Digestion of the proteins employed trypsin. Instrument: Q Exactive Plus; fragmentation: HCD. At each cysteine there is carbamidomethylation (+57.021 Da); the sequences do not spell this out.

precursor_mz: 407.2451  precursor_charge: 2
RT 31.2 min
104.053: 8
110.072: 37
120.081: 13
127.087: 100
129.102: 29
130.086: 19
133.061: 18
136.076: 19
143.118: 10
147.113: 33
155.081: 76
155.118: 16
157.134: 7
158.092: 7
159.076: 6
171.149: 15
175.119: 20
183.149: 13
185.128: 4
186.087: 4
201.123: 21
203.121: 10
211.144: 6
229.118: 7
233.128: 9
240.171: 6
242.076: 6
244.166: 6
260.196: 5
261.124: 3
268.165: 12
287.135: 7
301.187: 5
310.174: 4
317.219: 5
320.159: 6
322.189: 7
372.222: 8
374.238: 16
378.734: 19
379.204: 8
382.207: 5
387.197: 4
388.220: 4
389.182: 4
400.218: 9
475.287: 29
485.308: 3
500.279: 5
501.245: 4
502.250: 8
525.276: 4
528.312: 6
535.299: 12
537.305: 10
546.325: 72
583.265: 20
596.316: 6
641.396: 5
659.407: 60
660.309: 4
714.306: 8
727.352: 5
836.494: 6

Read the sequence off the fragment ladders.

The precursor, m/z 407.2451 with charge state 2+, has neutral mass 812.476 Da.

y series (read from the C-terminus; start 19.018, water plus a proton):
y1 147.113: +128.095 = K
y2 260.196: +113.083 = L/I
y3 317.219: +57.023 = G
y4 374.238: +57.019 = G
y5 475.287: +101.049 = T
y6 546.325: +71.038 = A
y7 659.407: +113.082 = L/I
The whole peptide (MH+) lies 154.08 above the last y ion, matching perhaps G + P (order unknown)

Take a proton (1.007) as the start and read the b series from the N-terminus:
b2 155.081: +154.074 = perhaps G + P (order unknown)
b3 268.165: +113.084 = L/I

These steps get as far as <154.074>LATGGLK, leaving the gaps open. Mass does not tell L from I, so L stands for either.

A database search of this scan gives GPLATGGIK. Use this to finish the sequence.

154.074 = GP (calculated 154.074)
The whole peptide comes to 812.476 Da, against 812.476 measured.

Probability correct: 99%
Fragment annotation: 127.087 [a2+] | 129.102 [y1-H2O+] | 130.086 [y1-NH3+] | 147.113 [y1+] | 155.081 [b2+] | 157.134 [int LA-CO] | 159.076 [int TG] | 183.149 [int PL-CO] | 185.128 [int LA] | 211.144 [int PL] | 240.171 [a3+] | 260.196 [y2+] | 268.165 [b3+] | 287.135 [int ATGG] | 317.219 [y3+] | 374.238 [y4+] | 378.734 [y8++] | 475.287 [y5+] | 528.312 [y6-H2O+] | 546.325 [y6+] | 641.396 [y7-H2O+] | 659.407 [y7+]